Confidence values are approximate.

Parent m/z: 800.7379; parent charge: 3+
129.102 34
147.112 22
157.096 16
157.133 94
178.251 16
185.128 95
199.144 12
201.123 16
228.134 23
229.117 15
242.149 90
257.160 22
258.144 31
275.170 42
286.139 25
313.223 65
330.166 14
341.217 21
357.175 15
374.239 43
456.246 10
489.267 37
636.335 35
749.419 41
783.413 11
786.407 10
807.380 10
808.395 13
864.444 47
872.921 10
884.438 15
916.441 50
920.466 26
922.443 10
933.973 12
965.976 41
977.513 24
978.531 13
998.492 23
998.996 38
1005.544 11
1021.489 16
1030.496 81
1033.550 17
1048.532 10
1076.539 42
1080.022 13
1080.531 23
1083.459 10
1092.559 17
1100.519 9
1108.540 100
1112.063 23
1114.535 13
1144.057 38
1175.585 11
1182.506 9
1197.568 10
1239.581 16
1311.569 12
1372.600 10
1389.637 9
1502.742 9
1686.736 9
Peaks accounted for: no assignments
Sequence: none found

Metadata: Conditions of this sample: organism: Saccharomyces cerevisiae. Digestion protease: trypsin. Fragmentation mode: HCD.